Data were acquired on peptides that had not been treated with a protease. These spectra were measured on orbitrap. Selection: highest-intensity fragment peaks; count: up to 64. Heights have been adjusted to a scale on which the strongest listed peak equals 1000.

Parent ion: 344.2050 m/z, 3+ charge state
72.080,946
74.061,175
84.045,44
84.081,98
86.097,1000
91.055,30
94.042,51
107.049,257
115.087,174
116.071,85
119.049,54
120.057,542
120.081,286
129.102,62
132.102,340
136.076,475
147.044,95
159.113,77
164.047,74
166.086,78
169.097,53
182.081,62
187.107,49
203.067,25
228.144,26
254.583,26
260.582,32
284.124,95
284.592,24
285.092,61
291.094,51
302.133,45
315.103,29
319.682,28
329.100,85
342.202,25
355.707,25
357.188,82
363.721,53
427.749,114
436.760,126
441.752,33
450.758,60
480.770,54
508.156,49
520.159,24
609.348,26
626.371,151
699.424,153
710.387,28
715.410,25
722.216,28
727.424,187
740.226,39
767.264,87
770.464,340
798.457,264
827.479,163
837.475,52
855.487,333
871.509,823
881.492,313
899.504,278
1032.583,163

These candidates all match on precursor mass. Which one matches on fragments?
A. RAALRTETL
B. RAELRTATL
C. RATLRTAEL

Result: B, RAELRTATL.

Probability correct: 99%
Fragment matches: 132.102 -> y1, 228.144 -> b2, 357.188 -> b3, 626.371 -> b5, 727.424 -> b6, 798.457 -> b7, 899.504 -> b8, 609.348 -> b5-NH3, 710.387 -> b6-NH3, 355.707 -> b6-NH3++, 881.492 -> b8-H2O, 699.424 -> a6, 770.464 -> a7, 871.509 -> a8, 74.061 -> imm. T, 84.045 -> imm. E-H2O, 86.097 -> imm. L/I